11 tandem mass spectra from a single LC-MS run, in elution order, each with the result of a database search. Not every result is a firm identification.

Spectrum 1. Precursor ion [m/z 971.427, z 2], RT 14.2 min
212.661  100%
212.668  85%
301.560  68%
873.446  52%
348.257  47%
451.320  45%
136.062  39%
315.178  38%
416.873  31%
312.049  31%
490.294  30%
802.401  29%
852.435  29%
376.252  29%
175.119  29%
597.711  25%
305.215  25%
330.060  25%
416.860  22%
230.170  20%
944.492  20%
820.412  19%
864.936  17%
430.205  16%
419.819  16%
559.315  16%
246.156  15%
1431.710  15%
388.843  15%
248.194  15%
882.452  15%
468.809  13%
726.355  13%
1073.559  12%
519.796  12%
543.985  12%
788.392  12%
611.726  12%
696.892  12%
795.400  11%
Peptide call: [TMTpro]-ANS[Phospho]QDSLASRDS[Phospho]AR
Probability: 85%
Runners-up: [TMTpro]-ANSQDS[Phospho]LASRDS[Phospho]AR, probability 10%
The peaks do not settle the modification site.
Mods: a TMTpro tag on the N-terminus, phosphorylation on S3 and phosphorylation on S12
Organism: Mus musculus
Residues whose order the peaks leave open: S3-S12
Fragment matches (first sequence): y1 175.12; y2 246.16; tag ion 305.22; y3-H3PO4 315.18; a1 348.26; b1 376.25; y4-H3PO4 430.21; b2 490.29; b3-H3PO4 559.32; b5-H3PO4 802.40; y9-H3PO4 944.49; b8-H3PO4 1073.56; b11-H3PO4 1431.71

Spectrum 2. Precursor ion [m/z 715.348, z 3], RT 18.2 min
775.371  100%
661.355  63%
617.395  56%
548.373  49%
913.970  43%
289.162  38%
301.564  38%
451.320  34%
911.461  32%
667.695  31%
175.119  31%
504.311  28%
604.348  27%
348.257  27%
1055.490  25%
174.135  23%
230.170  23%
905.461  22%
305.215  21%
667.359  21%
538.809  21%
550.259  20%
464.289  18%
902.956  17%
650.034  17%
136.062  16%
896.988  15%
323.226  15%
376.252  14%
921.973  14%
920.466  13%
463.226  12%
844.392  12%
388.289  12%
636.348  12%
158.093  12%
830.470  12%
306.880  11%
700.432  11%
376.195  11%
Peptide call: [TMTpro]-AGALM[Oxidation]ARPNS[Phospho]PQSSGSGR
Probability: 99%
Mods: a TMTpro tag on the N-terminus, oxidation on M5 and phosphorylation on S10
Organism: Mus musculus
Residues whose order the peaks leave open: G2-A3, M5-S10, P11-Q12, G15-G17
Fragment matches: y1-NH3 158.09; y1 175.12; tag ion 305.22; a1 348.26; y4 376.20; b1 376.25; y5 463.23; b3 504.31; y6 550.26; b4 617.40; b10-H3PO4++ 636.35; b5-CH4SO 700.43; y8 775.37; y9-H3PO4 844.39; y11-H3PO4 1055.49

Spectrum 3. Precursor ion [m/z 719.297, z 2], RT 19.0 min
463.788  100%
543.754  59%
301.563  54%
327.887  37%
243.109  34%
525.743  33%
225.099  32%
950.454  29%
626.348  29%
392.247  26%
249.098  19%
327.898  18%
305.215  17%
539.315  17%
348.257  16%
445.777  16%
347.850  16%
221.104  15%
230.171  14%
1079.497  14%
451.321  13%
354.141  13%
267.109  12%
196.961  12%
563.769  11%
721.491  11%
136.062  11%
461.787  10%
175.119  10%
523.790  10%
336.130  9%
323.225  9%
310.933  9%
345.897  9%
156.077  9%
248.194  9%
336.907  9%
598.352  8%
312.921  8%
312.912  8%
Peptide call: [TMTpro]-SFSS[Phospho]SADEHS
Probability: 50%
Runners-up: [TMTpro]-SFSSS[Phospho]ADEHS, probability 40%
The peaks do not settle the modification site.
Organism: Mus musculus
Fragment matches (first sequence): y2-H2O 225.10; y2 243.11; tag ion 305.22; y3-H2O 354.14; b1 392.25; b2 539.32; a3 598.35; b3 626.35

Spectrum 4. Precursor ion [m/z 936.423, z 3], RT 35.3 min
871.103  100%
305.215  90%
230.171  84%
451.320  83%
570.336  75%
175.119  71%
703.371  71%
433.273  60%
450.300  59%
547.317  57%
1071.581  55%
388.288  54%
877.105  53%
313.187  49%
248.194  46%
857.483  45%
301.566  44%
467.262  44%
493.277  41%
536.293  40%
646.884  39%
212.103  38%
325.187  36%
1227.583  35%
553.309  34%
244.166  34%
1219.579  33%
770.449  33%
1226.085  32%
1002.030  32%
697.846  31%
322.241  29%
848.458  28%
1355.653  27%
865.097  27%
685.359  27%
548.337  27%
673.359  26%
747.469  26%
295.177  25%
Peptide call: no reliable match

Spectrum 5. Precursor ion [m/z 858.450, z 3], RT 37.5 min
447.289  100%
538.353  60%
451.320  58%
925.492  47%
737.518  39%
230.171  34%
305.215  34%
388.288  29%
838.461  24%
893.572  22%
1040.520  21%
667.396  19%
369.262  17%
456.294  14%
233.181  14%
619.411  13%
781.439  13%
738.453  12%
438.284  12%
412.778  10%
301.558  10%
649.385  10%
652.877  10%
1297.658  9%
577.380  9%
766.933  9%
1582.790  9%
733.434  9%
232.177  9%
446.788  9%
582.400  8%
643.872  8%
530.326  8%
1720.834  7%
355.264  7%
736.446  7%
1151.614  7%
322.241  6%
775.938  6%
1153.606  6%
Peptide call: [TMTpro]-K[TMTpro]SS[Phospho]PSTGSLDSGNESK[TMTpro]
Probability: 95%
Mods: a TMTpro tag on the N-terminus, a TMTpro tag on K1, phosphorylation on S3 and a TMTpro tag on K16
Organism: Mus musculus
Residues whose order the peaks leave open: P4-T6, G7-S8
Fragment matches: tag ion 305.22; b1++ 369.26; b2++ 412.78; b3-H3PO4++ 447.29; y1 451.32; y2 538.35; y3-H2O 649.39; y3 667.40; b1 737.52; b10-H3PO4++ 775.94; y4 781.44; y5 838.46; b3-H3PO4 893.57; y6 925.49; y7 1040.52; y8 1153.61; y10 1297.66; y13 1582.79

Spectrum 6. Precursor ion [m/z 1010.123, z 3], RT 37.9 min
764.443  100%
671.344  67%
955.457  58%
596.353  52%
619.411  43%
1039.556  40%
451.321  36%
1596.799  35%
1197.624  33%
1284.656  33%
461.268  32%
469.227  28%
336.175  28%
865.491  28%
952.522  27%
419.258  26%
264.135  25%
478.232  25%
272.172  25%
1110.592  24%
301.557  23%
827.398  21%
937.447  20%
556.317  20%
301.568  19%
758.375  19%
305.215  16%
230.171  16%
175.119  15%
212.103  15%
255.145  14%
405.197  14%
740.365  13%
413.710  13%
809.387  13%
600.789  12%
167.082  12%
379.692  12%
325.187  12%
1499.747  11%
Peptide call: [TMTpro]-NHDSS[Phospho]QPTT[Phospho]PSQSSASSTPAPNLPR
Probability: 85%
Runners-up: [TMTpro]-NHDSS[Phospho]QPT[Phospho]TPSQSSASSTPAPNLPR, probability 15%
The peaks do not settle the modification site.
Mods: a TMTpro tag on the N-terminus, phosphorylation on S5 and phosphorylation on T9
Organism: Mus musculus
Residues whose order the peaks leave open: S5-T9, S11-Q12, P19-A20, P21-L23
Fragment matches (first sequence): y1 175.12; PN internal 212.10; y2-NH3 255.15; y2 272.17; tag ion 305.22; PNL internal 325.19; b3++ 336.18; b4++ 379.69; b1 419.26; b6-H3PO4++ 478.23; b2 556.32; y5 596.35; b3 671.34; b4-H2O 740.37; b4 758.38; y7 764.44; b5-H3PO4 827.40; y8 865.49; y9 952.52; b6-H3PO4 955.46; y10 1039.56; y11 1110.59; y12 1197.62; y13 1284.66; y15 1499.75; y16 1596.80

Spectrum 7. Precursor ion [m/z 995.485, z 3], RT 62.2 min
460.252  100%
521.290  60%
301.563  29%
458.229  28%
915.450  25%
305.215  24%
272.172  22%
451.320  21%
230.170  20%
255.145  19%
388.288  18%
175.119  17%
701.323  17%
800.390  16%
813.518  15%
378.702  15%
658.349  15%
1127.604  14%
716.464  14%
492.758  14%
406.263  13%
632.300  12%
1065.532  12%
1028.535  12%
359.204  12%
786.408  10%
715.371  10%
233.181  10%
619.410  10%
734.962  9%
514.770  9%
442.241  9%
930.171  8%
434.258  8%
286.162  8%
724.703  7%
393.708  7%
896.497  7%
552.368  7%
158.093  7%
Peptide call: [TMTpro]-SSTWSMTAHATTYEAAPTS[Phospho]APK[TMTpro]
Probability: 45%
Fragment matches: tag ion 305.22; y4++ 393.71; y1 451.32; y6++ 492.76; y3 619.41; y4 786.41

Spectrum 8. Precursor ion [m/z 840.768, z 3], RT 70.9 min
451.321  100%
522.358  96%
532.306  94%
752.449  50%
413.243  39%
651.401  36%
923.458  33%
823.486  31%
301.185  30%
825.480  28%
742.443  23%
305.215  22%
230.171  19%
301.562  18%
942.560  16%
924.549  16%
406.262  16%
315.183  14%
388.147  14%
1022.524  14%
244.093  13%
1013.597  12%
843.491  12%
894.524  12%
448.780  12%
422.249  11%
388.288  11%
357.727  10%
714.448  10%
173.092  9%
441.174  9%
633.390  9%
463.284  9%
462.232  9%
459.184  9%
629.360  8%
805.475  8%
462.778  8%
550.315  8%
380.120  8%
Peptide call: [TMTpro]-TGS[Phospho]PLTVATGNDQAATEAK[TMTpro]
Probability: 99%
Mods: a TMTpro tag on the N-terminus, phosphorylation on S3 and a TMTpro tag on K19
Organism: Mus musculus
Residues whose order the peaks leave open: S3-Q13
Fragment matches: AT internal 173.09; DQ internal 244.09; tag ion 305.22; TGND internal 388.15; b1 406.26; y1 451.32; b2 463.28; y2 522.36; b3-H3PO4 532.31; b4-H3PO4 629.36; y3-H2O 633.39; y3 651.40; b5-H3PO4 742.44; y4 752.45; y5-H2O 805.48; y5 823.49; b6-H3PO4 843.49; y6 894.52; b6-H2O 923.46; b7-H3PO4 942.56; b8-H3PO4 1013.60; b7-H2O 1022.52

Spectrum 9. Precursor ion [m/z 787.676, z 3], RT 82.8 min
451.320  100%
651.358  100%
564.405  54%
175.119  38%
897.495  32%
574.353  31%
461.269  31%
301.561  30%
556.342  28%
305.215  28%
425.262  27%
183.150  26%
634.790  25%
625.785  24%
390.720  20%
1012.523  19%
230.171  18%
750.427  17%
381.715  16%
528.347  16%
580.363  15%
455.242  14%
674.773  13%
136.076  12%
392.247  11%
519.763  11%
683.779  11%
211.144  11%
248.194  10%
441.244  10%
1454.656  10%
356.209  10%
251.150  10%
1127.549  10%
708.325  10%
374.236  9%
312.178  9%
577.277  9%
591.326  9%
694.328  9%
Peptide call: [TMTpro]-SS[Phospho]IHS[Phospho]EEDDFVPELHR
Probability: 95%
Runners-up: [TMTpro]-S[Phospho]SIHS[Phospho]EEDDFVPELHR, probability 5%
The peaks do not settle the modification site.
Mods: a TMTpro tag on the N-terminus, phosphorylation on S2 and phosphorylation on S5
Organism: Mus musculus
Residues whose order the peaks leave open: S2-E7, P12-E13
Fragment matches (first sequence): y1 175.12; tag ion 305.22; y2 312.18; b4-H3PO4++ 356.21; b1 392.25; y3 425.26; b2-H3PO4 461.27; b3-H3PO4 574.35; y5 651.36; b9-H3PO4++ 683.78; y6 750.43; y7 897.50; y8 1012.52; y9 1127.55; y12-H3PO4 1454.66

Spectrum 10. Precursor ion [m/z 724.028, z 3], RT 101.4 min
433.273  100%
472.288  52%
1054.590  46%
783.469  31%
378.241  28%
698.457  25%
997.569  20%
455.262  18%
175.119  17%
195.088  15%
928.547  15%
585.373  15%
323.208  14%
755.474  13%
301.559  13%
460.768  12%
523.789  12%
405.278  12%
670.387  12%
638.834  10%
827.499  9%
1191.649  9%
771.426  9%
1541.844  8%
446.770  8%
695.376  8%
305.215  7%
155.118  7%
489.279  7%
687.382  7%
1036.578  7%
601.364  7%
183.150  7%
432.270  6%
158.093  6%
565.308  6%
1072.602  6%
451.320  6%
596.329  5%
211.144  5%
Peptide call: [TMTpro]-QPAS[Phospho]LHGS[Phospho]TELLPLSR
Probability: 95%
Mods: a TMTpro tag on the N-terminus, phosphorylation on S4 and phosphorylation on S8
Organism: Mus musculus
Residues whose order the peaks leave open: P2-A3, S4-S8, P13-S15
Fragment matches: y1-NH3 158.09; y1 175.12; LP-CO internal 183.15; HG internal 195.09; LP internal 211.14; tag ion 305.22; a1 405.28; b1 433.27; y4-NH3 455.26; b6-H3PO4++ 460.77; y4 472.29; b7-H3PO4++ 489.28; y5 585.37; y11-H3PO4++ 596.33; b3 601.36; b4-H3PO4 670.39; y6 698.46; b5-H3PO4 783.47; y7 827.50; y8 928.55; y9-H3PO4 997.57; y10-H3PO4 1054.59; y11-H3PO4 1191.65

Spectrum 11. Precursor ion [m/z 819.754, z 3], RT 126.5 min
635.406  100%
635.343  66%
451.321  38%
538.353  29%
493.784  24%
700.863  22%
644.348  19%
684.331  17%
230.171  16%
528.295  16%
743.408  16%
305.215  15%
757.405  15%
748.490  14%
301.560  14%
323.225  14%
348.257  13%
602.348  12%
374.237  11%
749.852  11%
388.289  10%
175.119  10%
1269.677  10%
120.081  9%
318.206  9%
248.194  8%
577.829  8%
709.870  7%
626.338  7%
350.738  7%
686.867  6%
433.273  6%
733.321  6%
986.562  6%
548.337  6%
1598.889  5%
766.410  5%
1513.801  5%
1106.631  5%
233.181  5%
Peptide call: [TMTpro]-S[Phospho]LDRLDS[Phospho]VDMLLPSK[TMTpro]
Probability: 99%
Mods: a TMTpro tag on the N-terminus, phosphorylation on S1, phosphorylation on S7 and a TMTpro tag on K15
Organism: Mus musculus
Residues whose order the peaks leave open: S1-D9, M10-L11
Fragment matches: tag ion 305.22; y3++ 318.21; y1 451.32; b6-H3PO4++ 493.78; y2 538.35; b3-H3PO4 602.35; y3 635.41; b9-H3PO4++ 684.33; b9++ 733.32; y4 748.49; b10-H3PO4++ 749.85; b6-H3PO4 986.56

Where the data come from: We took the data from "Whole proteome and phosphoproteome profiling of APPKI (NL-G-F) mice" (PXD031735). The sample derives from Mus musculus. Digest: trypsin. Measured on Q Exactive HF (HCD).